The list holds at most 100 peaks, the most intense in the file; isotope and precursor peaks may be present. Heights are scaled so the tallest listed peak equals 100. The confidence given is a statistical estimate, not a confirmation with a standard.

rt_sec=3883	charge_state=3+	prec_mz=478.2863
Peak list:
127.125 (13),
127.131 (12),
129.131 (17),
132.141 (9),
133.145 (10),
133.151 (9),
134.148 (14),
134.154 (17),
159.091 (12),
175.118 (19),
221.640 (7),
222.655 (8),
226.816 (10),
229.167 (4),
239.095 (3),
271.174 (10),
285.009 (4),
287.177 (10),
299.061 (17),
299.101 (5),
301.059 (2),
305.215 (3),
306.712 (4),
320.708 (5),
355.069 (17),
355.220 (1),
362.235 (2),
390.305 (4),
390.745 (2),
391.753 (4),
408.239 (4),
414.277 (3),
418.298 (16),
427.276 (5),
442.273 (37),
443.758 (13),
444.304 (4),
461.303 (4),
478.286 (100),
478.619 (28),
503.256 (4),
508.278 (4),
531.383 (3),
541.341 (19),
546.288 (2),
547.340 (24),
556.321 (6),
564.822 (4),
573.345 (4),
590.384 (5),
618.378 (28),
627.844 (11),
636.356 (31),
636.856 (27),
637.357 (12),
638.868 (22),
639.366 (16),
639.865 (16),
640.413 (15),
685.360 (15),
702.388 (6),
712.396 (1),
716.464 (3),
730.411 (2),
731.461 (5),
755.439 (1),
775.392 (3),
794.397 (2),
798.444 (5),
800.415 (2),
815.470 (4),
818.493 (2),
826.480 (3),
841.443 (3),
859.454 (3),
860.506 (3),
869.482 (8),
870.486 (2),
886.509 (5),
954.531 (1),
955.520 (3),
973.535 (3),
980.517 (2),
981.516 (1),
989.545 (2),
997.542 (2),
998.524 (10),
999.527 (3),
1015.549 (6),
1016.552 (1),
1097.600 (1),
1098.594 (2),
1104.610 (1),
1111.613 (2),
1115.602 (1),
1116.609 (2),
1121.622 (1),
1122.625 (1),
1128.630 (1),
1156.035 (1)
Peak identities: tag reporter at 127.13; tag reporter at 127.13; tag reporter at 129.13; tag reporter at 132.14; tag reporter at 133.15; tag reporter at 133.15; tag reporter at 134.15; tag reporter at 134.15; y1 at 175.12; y3^2 at 222.66; y4^2 at 287.18; intact tag at 305.22; a1 at 390.31; y6^2 at 408.24; b1 at 418.30; y3-NH3 at 427.28; y7^2 at 443.76; y3 at 444.30; p^3 at 478.29; p^3 M+1 at 478.62; y8^2 at 508.28; b2 at 547.34; y4-NH3 at 556.32; y4 at 573.35; a3 at 590.38; b3 at 618.38; y5-NH3 at 685.36; y5 at 702.39; b4 at 731.46; y6-NH3 at 798.44; y6 at 815.47; b5 at 860.51; y7-NH3 at 869.48; y7-NH3 M+1 at 870.49; y7 at 886.51; b6 at 989.55; y8-H2O at 997.54; y8-NH3 at 998.52; y8-NH3 M+1 at 999.53; y8 at 1015.55; y8 M+1 at 1016.55
Candidate peptides: {"[TMTpro]-LEAIEELRR": "almost certain, 99%"}
Elemental formula: C56[13C]7H110N16[15N]2O19
Mass error: +0.0 ppm
From protein: Glutamine-dependent NAD(+) synthetase (nadE, Q6MGT5)
Position in protein: 267-275
Taxon: Bdellovibrio bacteriovorus
Residues the ladder does not order: L7-R8

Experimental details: Biological source: Bdellovibrio bacteriovorus HD100. Recorded for this sample: strain: HD100 and K-12 MG1655; material: cell pellet; genotype: wild type; medium: Ca/HEPES buffer. The digest was prepared with trypsin. For these measurements the instrument was Orbitrap Fusion Lumos.